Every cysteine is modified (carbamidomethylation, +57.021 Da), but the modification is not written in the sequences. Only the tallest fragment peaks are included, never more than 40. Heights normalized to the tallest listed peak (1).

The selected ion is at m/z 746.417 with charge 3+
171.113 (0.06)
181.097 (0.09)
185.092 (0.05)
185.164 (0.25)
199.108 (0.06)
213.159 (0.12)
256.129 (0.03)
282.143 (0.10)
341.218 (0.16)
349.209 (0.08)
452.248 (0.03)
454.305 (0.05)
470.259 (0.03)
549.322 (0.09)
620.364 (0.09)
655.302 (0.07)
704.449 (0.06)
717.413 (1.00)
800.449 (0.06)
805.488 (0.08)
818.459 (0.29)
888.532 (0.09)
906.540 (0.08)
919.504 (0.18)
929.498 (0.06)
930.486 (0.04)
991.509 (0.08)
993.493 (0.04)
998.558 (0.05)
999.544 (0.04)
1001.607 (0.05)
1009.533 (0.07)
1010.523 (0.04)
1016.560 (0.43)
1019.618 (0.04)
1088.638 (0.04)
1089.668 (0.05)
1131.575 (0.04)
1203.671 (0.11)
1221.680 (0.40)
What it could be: {"LVQILHTTLSDPTTPASLTTK": "99%"}
Mods: none | Monoisotopic mass: 2236.2315 Da | Bonds covered: 15 of 20 | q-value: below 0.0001 | Species: Sordaria macrospora | Precursor neutral mass: 2236.229 Da | Order not shown by the fragments: L1-V2, L5-H6, S17-L18, T19-K21
Fragment annotation:
171.113 (0.06) (int. PT-CO)
181.097 (0.09) (int. PT-H2O)
185.092 (0.05) (none)
185.164 (0.25) (a2)
199.108 (0.06) (int. PT)
213.159 (0.12) (b2)
256.129 (0.03) (int. PAS)
282.143 (0.10) (none)
341.218 (0.16) (b3)
349.209 (0.08) (y3)
452.248 (0.03) (none)
454.305 (0.05) (b4)
470.259 (0.03) (int. PASLT)
549.322 (0.09) (y5)
620.364 (0.09) (y6)
655.302 (0.07) (none)
704.449 (0.06) (b6)
717.413 (1.00) (y7)
800.449 (0.06) (y8-H2O)
805.488 (0.08) (b7)
818.459 (0.29) (y8)
888.532 (0.09) (b8-H2O)
906.540 (0.08) (b8)
919.504 (0.18) (y9)
929.498 (0.06) (none)
930.486 (0.04) (none)
991.509 (0.08) (none)
993.493 (0.04) (none)
998.558 (0.05) (y10-H2O)
999.544 (0.04) (y10-NH3)
1001.607 (0.05) (b9-H2O)
1009.533 (0.07) (none)
1010.523 (0.04) (none)
1016.560 (0.43) (y10)
1019.618 (0.04) (b9)
1088.638 (0.04) (b10-H2O)
1089.668 (0.05) (none)
1131.575 (0.04) (y11)
1203.671 (0.11) (b11-H2O)
1221.680 (0.40) (b11)

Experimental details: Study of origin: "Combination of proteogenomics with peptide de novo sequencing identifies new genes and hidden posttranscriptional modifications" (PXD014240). Source species: Sordaria macrospora. Sample details: strain: R19027 (wild type); genotype: wild type; genome: PRJNA391581; material: mycelium; time: 7 days; medium: BMM liquid medium; method: trypsin digestion, pH 8. Proteolysis: trypsin.